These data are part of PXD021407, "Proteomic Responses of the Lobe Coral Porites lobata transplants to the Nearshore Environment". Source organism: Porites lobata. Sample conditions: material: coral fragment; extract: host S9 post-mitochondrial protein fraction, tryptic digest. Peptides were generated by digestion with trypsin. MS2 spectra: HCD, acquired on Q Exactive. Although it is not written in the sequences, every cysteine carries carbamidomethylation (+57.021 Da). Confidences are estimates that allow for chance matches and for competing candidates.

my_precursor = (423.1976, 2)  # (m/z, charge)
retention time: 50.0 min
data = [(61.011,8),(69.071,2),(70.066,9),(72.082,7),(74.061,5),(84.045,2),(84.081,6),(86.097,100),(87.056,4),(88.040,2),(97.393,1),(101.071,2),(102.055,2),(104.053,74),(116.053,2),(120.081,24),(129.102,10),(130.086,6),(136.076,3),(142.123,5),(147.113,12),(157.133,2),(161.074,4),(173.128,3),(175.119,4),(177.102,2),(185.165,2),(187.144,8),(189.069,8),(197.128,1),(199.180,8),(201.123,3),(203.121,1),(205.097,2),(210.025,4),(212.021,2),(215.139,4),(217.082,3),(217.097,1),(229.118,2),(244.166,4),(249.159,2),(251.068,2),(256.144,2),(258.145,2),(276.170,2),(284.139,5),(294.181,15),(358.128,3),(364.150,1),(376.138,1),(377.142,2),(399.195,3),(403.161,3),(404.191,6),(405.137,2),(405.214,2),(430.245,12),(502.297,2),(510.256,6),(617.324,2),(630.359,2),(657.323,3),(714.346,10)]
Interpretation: MGFSEFK (confidence 98%)
Modifications: none; Molecular formula: C39H56N8O11S; Monoisotopic mass: 844.3789 Da; Error: +2.0 ppm; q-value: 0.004; Protein's organism: Porites lobata; Measured neutral mass: 844.381 Da
Peak labels:
* 147.113 = y1
* 294.181 = y2
* 510.256 = y4
* 657.323 = y5
* 714.346 = y6
* 189.069 = b2
* 129.102 = y1-H2O
* 130.086 = y1-NH3
* 276.170 = y2-H2O
* 405.214 = y3-H2O
* 161.074 = a2
* 364.150 = int(FSE)
* 84.045 = E-H2O immonium
* 84.081 = K-NH3 immonium
* 102.055 = E immonium
* 104.053 = M immonium
* 120.081 = F immonium